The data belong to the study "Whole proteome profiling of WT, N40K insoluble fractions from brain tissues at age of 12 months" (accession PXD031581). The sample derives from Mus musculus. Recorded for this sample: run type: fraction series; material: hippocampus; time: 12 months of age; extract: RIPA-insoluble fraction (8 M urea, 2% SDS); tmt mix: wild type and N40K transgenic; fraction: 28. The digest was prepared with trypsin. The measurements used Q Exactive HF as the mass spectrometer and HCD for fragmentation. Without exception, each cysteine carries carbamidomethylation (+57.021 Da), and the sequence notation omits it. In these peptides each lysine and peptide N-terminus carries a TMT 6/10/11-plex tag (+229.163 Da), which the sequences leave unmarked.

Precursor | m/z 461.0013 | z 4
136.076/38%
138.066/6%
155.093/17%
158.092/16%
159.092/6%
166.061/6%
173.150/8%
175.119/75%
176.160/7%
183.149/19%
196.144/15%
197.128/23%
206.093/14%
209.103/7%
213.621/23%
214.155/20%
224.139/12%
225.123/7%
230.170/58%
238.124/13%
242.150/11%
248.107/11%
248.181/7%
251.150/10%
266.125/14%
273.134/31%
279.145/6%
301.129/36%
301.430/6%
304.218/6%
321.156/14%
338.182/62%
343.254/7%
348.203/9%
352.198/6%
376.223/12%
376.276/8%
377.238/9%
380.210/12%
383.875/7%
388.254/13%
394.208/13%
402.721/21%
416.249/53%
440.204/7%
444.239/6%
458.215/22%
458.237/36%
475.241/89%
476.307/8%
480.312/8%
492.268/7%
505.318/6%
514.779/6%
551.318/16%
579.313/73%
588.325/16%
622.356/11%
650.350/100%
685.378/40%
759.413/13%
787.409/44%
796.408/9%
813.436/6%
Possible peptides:
#1 WYAHQLQPIHYR - firm
Calculated mass: 1839.9736 Da
Explained intensity: 76%
Backbone bonds with an ion: 11 of 11
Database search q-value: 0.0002
Protein match: MAP kinase-activating death domain protein (Madd, Q80U28)
Location: 581-592
Species: Mus musculus
Neutral mass: 1839.976 Da
Order not shown by the fragments: none
Identified fragments:
Imm-Y 136.076
y1-NH3 158.092
Imm-W 159.092
y1 175.119
internal AH 209.103
internal QL-CO 214.155
intact tag 230.170
y3++ 238.124
internal QL 242.150
internal IH 251.150
internal HQ 266.125
internal HY-CO 273.134
internal HY 301.129
y2-NH3 321.156
y2 338.182
internal PIH 348.203
y8+++ 352.198
a1 388.254
b4++ 394.208
b1 416.249
y3-NH3 458.215
b5++ 458.237
y3 475.241
b6++ 514.779
a2 551.318
b2 579.313
y4 588.325
a3 622.356
b3 650.350
y5 685.378
a4 759.413
b4 787.409
y6-NH3 796.408
y6 813.436